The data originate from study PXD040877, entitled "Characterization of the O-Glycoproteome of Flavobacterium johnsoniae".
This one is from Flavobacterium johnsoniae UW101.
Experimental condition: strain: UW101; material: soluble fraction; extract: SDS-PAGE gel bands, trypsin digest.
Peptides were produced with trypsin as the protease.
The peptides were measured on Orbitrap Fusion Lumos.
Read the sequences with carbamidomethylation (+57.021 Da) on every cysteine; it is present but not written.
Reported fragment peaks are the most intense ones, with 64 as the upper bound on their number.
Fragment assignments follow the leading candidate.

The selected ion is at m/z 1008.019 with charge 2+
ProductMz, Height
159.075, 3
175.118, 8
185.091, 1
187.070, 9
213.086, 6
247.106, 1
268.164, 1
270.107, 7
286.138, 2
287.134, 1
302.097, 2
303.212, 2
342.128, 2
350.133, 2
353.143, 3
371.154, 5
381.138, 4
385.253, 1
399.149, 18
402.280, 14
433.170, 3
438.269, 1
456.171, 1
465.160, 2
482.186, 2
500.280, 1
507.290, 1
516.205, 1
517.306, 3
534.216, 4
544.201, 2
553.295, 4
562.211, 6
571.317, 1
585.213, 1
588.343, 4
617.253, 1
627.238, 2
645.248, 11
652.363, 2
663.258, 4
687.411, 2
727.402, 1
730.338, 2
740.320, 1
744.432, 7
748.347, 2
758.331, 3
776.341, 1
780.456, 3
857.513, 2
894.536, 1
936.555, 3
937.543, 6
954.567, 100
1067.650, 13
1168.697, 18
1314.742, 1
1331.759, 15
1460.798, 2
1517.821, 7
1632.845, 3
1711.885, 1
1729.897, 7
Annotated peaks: 159.075 a2, 175.118 y1, 185.091 internal PD-CO, 187.070 b2, 213.086 internal PD, 268.164 internal PLG, 270.107 internal PDG, 286.138 b3, 302.097 internal DGE, 303.212 y2, 350.133 internal GEY, 385.253 y3-NH3, 399.149 internal PDGE, 402.280 y3, 438.269 internal PLGVA, 465.160 internal DGEY, 500.280 y4-NH3, 517.306 y4, 553.295 internal PLGVAD, 562.211 internal PDGEY, 571.317 y5-NH3, 588.343 y5, 663.258 internal PDGEYT, 687.411 y6, 727.402 y7-NH3, 744.432 y7, 857.513 y8, 936.555 y9-H2O, 937.543 y9-NH3, 954.567 y9, 1067.650 y10, 1168.697 y11, 1314.742 y12-NH3, 1331.759 y12, 1460.798 y13, 1517.821 y14, 1632.845 y15, 1711.885 y16-H2O, 1729.897 y16
Peptide: GEVPDGEYTIPLGVADVKR (prob. 0.99)
Modifications: none; Elemental formula: C89H143N23O30; Calculated mass: 2014.0371 Da; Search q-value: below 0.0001; Source protein: Transketolase, central region (Fjoh_1475, A5FJW2); Location: 181-199; Neutral mass: 2014.023 Da; Residues the ladder does not order: G1-E2